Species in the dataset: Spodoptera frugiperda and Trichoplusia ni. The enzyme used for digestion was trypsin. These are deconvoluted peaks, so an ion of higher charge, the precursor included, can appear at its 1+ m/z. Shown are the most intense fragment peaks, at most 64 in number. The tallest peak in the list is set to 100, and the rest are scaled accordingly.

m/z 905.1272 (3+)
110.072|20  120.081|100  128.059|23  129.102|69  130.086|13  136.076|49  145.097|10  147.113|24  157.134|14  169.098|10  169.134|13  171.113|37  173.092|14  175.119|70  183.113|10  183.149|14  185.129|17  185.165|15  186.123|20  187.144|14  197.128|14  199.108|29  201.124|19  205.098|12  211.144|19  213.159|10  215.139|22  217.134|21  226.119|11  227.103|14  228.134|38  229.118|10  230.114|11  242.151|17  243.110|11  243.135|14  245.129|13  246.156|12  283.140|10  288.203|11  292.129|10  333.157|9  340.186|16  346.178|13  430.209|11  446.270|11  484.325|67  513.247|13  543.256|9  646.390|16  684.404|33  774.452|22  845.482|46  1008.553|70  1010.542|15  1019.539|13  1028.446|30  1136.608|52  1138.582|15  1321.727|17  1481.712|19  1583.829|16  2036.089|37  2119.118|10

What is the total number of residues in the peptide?
Its length is 24 residues.

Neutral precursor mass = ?
The m/z less the proton mass (1.00728), all multiplied by 3, is 2712.360 Da.

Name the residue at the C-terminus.
Arginine, written R.

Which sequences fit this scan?
1. TPFGQM(+15.99)PLLEFDGKQYAQSLSLAR - almost certain, 99%

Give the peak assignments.
120.081	imm. F
175.119	y1
1008.553	y9
1136.608	y10
136.076	imm. Y
845.482	y8
171.113	a2
2036.089	y18
199.108	b2
215.139	internal LE-CO
774.452	y7
217.134	internal PF-CO
186.123	internal GK
201.124	internal SL
211.144	internal PL
1321.727	y12
185.129	internal LA
646.390	y6
1583.829	y14
157.134	internal LA-CO
183.149	internal PL-CO
243.135	internal LE
245.129	internal PF
513.247	b5-H2O
346.178	b3
246.156	y2
205.098	internal FG
430.209	internal PFGQ
446.270	y4
292.129	internal QY
2119.118	y19-CH4SO
183.113	internal SL-H2O
333.157	internal FGQ

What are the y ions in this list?
y1, y2, y4, y6, y7, y8, y9, y10, y12, y14 and y18.

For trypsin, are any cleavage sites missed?
1: after K14.

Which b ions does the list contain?
b2 and b3.